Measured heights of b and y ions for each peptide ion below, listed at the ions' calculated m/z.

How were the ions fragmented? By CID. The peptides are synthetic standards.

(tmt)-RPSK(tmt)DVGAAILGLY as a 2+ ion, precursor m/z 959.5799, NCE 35
<pre>
386.271 0.06 "b1+";
570.356 0.01 "b3+";
599.869 0.04 "b7++";
635.388 0.10 "b8++";
670.906 0.47 "b9++";
718.422 0.10 "y12++";
727.448 0.52 "b10++";
783.990 0.68 "b11++";
812.501 0.80 "b12++";
869.043 1.00 "b13++";
876.519 0.10 "y9+";
927.614 0.94 "b4+";
991.546 0.02 "y10+";
1042.641 0.34 "b5+";
1141.709 0.02 "b6+";
1198.731 0.04 "b7+";
1269.768 0.06 "b8+";
1340.805 0.04 "b9+";
1453.889 0.07 "b10+";
1532.889 0.08 "y13+";
1566.973 0.03 "b11+"
</pre>

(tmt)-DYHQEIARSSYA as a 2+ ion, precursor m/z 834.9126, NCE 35
<pre>
253.118 0.01 "y2+";
345.197 0.72 "b1+";
508.260 0.51 "b2+";
543.775 0.18 "b7++";
581.286 0.07 "y10++";
583.283 0.20 "y5+";
621.825 0.51 "b8++";
645.319 0.54 "b3+";
654.321 0.32 "y6+";
662.818 0.12 "y11++";
665.341 0.13 "b9++";
708.857 0.43 "b10++";
767.405 0.77 "y7+";
773.378 0.42 "b4+";
790.389 0.96 "b11++";
896.447 0.38 "y8+";
902.421 0.72 "b5+";
1015.505 0.32 "b6+";
1024.506 0.51 "y9+";
1086.542 0.22 "b7+";
1161.565 0.51 "y10+";
1324.628 1.00 "y11+"
</pre>

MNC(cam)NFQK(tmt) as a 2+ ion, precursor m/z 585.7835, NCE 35
<pre>
246.091 0.07 "b2+";
376.276 0.95 "y1+";
383.226 0.01 "y4++";
406.121 0.14 "b3+";
463.242 0.62 "y5++";
504.334 1.00 "y2+";
520.164 0.28 "b4+";
651.403 0.45 "y3+";
667.233 0.32 "b5+";
765.446 0.32 "y4+";
795.291 0.14 "b6+";
925.476 0.18 "y5+";
1039.519 0.01 "y6+"
</pre>

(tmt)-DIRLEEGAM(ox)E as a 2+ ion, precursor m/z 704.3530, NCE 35
<pre>
295.096 0.11 "y2+";
345.197 0.73 "b1+";
423.154 0.04 "y4+";
428.758 0.28 "b5++";
458.281 0.09 "b2+";
493.279 0.93 "b6++";
521.790 0.15 "b7++";
552.197 0.03 "y5+";
557.309 0.66 "b8++";
614.382 0.11 "b3+";
630.826 1.00 "b9++";
681.240 0.11 "y6+";
727.466 0.05 "b4+";
794.324 0.04 "y7+";
856.509 0.21 "b5+";
950.425 0.03 "y8+";
985.552 0.16 "b6+";
1042.573 0.03 "b7+";
1063.509 0.69 "y9+";
1113.610 0.20 "b8+"
</pre>

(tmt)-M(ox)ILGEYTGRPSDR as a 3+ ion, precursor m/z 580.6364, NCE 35
<pre>
175.119 0.15 "y1+";
315.670 0.01 "y5++";
344.180 0.02 "y6++";
377.178 0.03 "y3+";
394.704 0.01 "y7++";
474.231 0.14 "y4+";
490.290 0.04 "b2+";
540.757 0.12 "y9++";
569.268 0.06 "y10++";
603.374 0.04 "b3+";
625.810 0.04 "y11++";
633.839 0.11 "b9++";
660.395 0.03 "b4+";
682.352 0.09 "y12++";
725.882 0.18 "b11++";
783.395 1.00 "b12++";
789.438 0.21 "b5+";
952.501 0.02 "b6+"
</pre>

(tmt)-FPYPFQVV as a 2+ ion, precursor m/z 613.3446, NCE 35
<pre>
217.155 0.17 "y2+";
377.239 0.17 "b1+";
589.334 0.75 "y5+";
637.355 1.00 "b3+";
849.451 0.17 "y7+";
881.476 0.25 "b5+";
1009.534 0.83 "b6+"
</pre>

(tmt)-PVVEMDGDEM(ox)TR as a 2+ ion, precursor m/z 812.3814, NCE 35
<pre>
426.291 0.18 "b2+";
525.360 0.18 "b3+";
552.245 0.36 "y4+";
654.402 0.27 "b4+";
724.293 0.45 "y6+";
785.443 0.09 "b5+";
900.470 1.00 "b6+";
970.360 0.09 "y8+";
1072.518 0.64 "b8+";
1201.561 0.18 "b9+"
</pre>

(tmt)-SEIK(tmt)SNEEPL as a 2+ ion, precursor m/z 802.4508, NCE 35
<pre>
446.245 0.04 "b2+";
502.313 0.01 "b5++";
559.329 0.05 "b3+";
623.856 0.27 "b7++";
688.315 1.00 "y6+";
736.904 0.10 "b9++";
916.587 0.02 "b4+";
1045.573 0.02 "y7+";
1158.657 0.02 "y8+";
1246.704 0.02 "b7+";
1375.747 0.06 "b8+"
</pre>

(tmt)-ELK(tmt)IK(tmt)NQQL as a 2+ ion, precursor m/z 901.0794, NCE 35
<pre>
359.213 0.05 "b1+";
472.297 0.05 "b2+";
650.452 0.20 "b5++";
665.435 0.06 "y7++";
707.473 0.18 "b6++";
721.977 0.42 "y8++";
771.503 0.47 "b7++";
829.555 0.21 "b3+";
835.532 1.00 "b8++";
859.520 0.21 "y5+";
942.639 0.13 "b4+";
972.604 0.15 "y6+";
1299.897 0.04 "b5+";
1329.862 0.07 "y7+";
1413.940 0.02 "b6+";
1442.946 0.07 "y8+"
</pre>

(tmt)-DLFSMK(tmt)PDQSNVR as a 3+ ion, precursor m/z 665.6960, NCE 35
<pre>
274.187 0.02 "y2+";
345.197 0.11 "b1+";
458.281 0.06 "b2+";
475.262 0.03 "y4+";
586.833 0.12 "y8++";
590.844 0.55 "b6++";
603.321 0.57 "y5+";
605.350 0.09 "b3+";
639.370 0.03 "b7++";
652.353 0.05 "y9++";
692.382 0.05 "b4+";
695.869 0.13 "y10++";
696.883 1.00 "b8++";
718.348 0.02 "y6+";
760.913 0.07 "b9++";
769.403 0.10 "y11++";
804.429 0.04 "b10++";
815.401 0.20 "y7+";
823.422 0.04 "b5+";
825.945 0.22 "y12++";
861.450 0.23 "b11++";
910.984 0.14 "b12++";
1172.658 0.01 "y8+"
</pre>

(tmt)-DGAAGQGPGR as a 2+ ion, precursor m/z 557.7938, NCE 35
<pre>
175.119 0.06 "y1+";
329.193 0.07 "y3+";
345.197 0.57 "b1+";
385.699 0.04 "y9++";
386.215 0.14 "y4+";
402.219 0.11 "b2+";
473.256 0.28 "b3+";
514.273 0.08 "y5+";
544.293 0.35 "b4+";
571.295 0.13 "y6+";
601.314 0.21 "b5+";
642.332 0.19 "y7+";
713.369 0.12 "y8+";
729.373 0.54 "b6+";
770.390 1.00 "y9+";
786.394 0.50 "b7+";
883.447 0.02 "b8+";
940.469 0.20 "b9+"
</pre>

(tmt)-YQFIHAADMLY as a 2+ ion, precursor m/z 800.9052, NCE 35
<pre>
459.755 0.09 "b5++";
495.274 0.10 "b6++";
521.292 0.01 "b2+";
530.792 0.09 "b7++";
588.306 1.00 "b8++";
612.270 0.01 "y5+";
653.826 0.48 "b9++";
668.361 0.03 "b3+";
710.368 0.32 "b10++";
781.445 0.10 "b4+";
820.366 0.03 "y7+";
918.503 0.08 "b5+";
989.541 0.04 "b6+";
1060.578 0.02 "b7+";
1175.605 0.02 "b8+"
</pre>

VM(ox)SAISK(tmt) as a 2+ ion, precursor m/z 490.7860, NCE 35
<pre>
247.111 0.16 "b2+";
324.218 0.01 "y4++";
334.143 0.10 "b3+";
367.734 0.02 "y5++";
376.276 0.34 "y1+";
405.180 0.30 "b4+";
441.252 0.25 "y6++";
463.308 1.00 "y2+";
518.264 0.30 "b5+";
576.392 0.45 "y3+";
605.296 0.06 "b6+";
647.429 0.14 "y4+";
734.461 0.62 "y5+"
</pre>

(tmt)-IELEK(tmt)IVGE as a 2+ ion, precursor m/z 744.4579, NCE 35
<pre>
343.254 0.09 "b1+";
472.297 0.13 "b2+";
536.344 0.46 "b5++";
585.381 0.12 "b3+";
592.886 1.00 "b6++";
642.421 0.90 "b7++";
670.931 0.13 "b8++";
714.424 0.11 "b4+";
774.492 0.09 "y5+";
903.535 0.05 "y6+";
1016.619 0.11 "y7+";
1071.681 0.02 "b5+";
1145.661 0.14 "y8+";
1184.766 0.01 "b6+"
</pre>